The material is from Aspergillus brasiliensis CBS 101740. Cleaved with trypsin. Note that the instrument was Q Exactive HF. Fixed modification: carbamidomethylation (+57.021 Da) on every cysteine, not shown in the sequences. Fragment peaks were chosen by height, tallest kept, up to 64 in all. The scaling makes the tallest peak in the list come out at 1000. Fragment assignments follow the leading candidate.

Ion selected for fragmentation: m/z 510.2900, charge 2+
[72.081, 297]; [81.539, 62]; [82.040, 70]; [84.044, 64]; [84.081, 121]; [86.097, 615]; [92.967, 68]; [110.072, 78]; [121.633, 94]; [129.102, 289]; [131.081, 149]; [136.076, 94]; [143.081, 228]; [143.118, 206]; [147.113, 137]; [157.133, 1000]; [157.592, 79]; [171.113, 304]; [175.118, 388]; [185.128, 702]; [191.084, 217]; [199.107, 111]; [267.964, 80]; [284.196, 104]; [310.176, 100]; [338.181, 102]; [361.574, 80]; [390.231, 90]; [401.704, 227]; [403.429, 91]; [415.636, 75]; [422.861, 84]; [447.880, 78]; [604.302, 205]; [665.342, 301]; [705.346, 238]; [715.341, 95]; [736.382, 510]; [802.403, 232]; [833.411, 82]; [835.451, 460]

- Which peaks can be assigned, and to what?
  y1 +K 147.113 | y4 +GSV 390.231 | y7 +SST 665.342 | y8 +A 736.382 | y9 +V 835.451 | b2 +AI 185.128 | b3 +V 284.196 | y1-H2O 129.102 | a2 157.133 | internal VA-CO 143.118 | internal VA 171.113 | imm V 72.081 | imm K-NH3 84.081 | imm L/I 86.097

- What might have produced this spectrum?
  AIVASSTGSVK
Estimated confidence: secure, 99%

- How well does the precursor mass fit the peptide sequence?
  Calculated m/z: 510.2902; error: -0.4 ppm.

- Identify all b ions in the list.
  b2 and b3.

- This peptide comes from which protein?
  Pre-mRNA-processing factor 19 (ASPBRDRAFT_24909, A0A1L9UZY6), residues 255 to 265.

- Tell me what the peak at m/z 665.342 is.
  m/z 665.342 is y7: the last 7 residues (SSTGSVK), charge 1+.